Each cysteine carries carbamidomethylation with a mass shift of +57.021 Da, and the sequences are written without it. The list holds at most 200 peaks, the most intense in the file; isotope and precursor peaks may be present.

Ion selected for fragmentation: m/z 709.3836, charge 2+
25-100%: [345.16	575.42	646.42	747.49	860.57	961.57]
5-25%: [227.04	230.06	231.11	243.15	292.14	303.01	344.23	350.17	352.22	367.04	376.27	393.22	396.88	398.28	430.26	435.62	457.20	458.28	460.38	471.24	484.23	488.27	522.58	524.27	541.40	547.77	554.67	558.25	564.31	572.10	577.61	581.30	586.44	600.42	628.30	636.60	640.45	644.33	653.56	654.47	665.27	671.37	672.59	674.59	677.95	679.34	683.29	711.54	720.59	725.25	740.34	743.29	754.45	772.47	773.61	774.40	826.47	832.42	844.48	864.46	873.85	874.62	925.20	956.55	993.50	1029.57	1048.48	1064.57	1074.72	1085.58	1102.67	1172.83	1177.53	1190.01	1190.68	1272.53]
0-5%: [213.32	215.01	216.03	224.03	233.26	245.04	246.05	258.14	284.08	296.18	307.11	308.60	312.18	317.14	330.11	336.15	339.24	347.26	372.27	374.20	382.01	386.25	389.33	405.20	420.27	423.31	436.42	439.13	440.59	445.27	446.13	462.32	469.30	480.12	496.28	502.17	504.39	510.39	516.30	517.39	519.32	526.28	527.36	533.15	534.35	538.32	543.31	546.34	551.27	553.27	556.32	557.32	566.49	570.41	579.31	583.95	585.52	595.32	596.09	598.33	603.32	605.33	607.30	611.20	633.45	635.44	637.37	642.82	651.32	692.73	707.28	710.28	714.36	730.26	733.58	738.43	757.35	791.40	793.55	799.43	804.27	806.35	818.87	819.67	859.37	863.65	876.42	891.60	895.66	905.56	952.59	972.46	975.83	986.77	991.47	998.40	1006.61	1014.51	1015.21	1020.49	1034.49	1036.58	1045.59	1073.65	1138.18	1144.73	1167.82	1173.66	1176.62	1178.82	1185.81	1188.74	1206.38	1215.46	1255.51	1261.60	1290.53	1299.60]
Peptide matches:
#1 TQNITITANGGLSK (probable, 90%)
Mods: none | Monoisotopic mass: 1416.7573 Da | Mass error: -3.2 ppm | Intensity explained: 30% | Backbone bonds with an ion: 9 of 13 | Measured neutral mass: 1416.753 Da
Fragment annotation:
m/z 961.57: y10
m/z 747.49: y8
m/z 860.57: y9
m/z 575.42: y6
m/z 646.42: y7
m/z 654.47: b6-NH3
m/z 230.06: b2
m/z 1074.72: y11
m/z 344.23: b3
m/z 826.47: b8-NH3
m/z 541.40: b5-NH3
m/z 671.37: b6
m/z 754.45: b7-H2O
m/z 772.47: b7
m/z 1188.74: y12
m/z 1014.51: b10
m/z 347.26: y3

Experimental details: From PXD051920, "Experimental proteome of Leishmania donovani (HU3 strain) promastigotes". Source organism: Leishmania donovani. Sample details: strain: HU3; material: promastigote cells; time: mid-logarithmic growth phase; medium: RPMI with 10% fetal bovine serum and hemin. The protease here was trypsin. Measured on LTQ Orbitrap Velos. Fragment masses are of low resolution, good to about 0.5 m/z.